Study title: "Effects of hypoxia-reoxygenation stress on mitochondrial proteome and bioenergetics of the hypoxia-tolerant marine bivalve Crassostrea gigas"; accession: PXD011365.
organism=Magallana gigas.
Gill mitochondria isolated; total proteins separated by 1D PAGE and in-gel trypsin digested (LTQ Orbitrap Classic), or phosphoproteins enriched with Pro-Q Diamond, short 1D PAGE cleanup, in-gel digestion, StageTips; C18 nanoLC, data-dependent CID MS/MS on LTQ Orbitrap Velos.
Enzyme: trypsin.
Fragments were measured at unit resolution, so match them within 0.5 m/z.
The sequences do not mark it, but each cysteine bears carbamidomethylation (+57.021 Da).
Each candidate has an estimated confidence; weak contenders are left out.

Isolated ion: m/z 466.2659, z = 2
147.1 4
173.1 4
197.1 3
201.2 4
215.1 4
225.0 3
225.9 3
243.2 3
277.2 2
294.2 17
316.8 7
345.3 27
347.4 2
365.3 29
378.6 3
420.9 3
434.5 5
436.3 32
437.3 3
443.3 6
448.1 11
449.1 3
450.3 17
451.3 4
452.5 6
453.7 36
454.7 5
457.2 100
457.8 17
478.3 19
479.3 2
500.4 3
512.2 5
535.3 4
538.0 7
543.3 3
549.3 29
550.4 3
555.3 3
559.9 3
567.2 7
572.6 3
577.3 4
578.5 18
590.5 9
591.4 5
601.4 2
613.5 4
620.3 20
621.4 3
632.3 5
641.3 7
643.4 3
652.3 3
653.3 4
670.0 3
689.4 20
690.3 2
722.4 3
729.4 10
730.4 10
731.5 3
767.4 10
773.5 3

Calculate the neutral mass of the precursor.
930.517 Da, i.e. (m/z − 1.00728) × 2.

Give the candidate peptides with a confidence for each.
{"EIGPVAAFK": "99%"}

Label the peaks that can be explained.
147.1	y1
294.2	y2
365.3	y3
436.3	y4
535.3	y5
632.3	y6
689.4	y7
345.3	y7 2+
243.2	b2
478.3	b5-H2O
549.3	b6-H2O
620.3	b7-H2O
767.4	b8-H2O
215.1	a2
457.2	precursor-H2O 2+
437.3	y4 13C
479.3	b5-H2O 13C
550.4	b6-H2O 13C
621.4	b7-H2O 13C
690.3	y7 13C